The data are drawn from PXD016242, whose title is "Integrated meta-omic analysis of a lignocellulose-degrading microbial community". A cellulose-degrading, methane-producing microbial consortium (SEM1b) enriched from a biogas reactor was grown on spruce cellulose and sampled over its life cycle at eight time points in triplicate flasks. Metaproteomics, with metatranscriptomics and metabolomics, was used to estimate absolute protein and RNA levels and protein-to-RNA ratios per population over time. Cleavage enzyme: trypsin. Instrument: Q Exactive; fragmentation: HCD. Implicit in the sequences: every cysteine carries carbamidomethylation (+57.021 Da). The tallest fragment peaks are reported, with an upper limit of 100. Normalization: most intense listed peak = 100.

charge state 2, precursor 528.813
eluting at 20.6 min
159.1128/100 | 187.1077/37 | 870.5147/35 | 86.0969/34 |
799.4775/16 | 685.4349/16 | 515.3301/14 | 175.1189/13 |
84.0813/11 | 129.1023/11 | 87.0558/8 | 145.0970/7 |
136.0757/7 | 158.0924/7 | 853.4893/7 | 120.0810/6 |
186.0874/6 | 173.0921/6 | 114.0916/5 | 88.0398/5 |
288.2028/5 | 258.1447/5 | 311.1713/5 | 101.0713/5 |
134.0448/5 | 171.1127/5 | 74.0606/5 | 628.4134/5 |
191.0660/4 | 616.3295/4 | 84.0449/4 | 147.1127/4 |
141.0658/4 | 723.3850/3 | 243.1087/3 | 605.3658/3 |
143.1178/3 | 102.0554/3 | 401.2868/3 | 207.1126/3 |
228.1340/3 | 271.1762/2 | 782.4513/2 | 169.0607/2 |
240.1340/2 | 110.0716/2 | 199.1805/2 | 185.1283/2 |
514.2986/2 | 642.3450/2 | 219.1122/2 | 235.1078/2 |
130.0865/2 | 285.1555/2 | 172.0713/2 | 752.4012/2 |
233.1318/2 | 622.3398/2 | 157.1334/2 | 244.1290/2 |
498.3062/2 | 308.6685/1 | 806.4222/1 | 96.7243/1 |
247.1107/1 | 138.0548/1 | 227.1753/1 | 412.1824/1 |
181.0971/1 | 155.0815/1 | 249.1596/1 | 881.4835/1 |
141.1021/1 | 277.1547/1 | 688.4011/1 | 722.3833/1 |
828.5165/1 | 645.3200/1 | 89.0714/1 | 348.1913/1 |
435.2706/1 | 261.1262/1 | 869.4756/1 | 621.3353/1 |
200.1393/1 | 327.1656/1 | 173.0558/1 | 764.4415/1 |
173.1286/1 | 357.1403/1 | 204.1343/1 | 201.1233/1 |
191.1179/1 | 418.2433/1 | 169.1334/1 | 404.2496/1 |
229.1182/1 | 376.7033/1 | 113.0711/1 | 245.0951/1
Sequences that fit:
- SVANGINIIR (near certain)
PTMs: none; Elemental formula: C45H81N15O14; Backbone bonds with an ion: 8 of 9; Protein match: Conserved carboxylase region (Cthe_0701, A3DDA7); Residues: 105-114; Organism: Acetivibrio thermocellus; Neutral mass: 1055.611 Da; Order not shown by the fragments: S1-V2
Fragment ions:
ion	m/z
immonium L/I	86.0969
immonium N	87.0558
internal VA-28	143.1178
y1-17	158.0924
a2	159.1128
internal VA	171.1127
internal NG	172.0713
y1	175.1189
internal AN	186.0874
b2	187.1077
internal II-28	199.1805
internal IN-28	200.1393
internal II	227.1753
internal IN	228.1340
b3-18	240.1340
internal ANG	243.1087
b3	258.1447
y2-17	271.1762
internal VAN	285.1555
y2	288.2028
y3	401.2868
b5-17	412.1824
y4-17	498.3062
y4	515.3301
y5	628.4134
y6	685.4349
y7-17	782.4513
y7	799.4775
y8-17	853.4893
y8	870.5147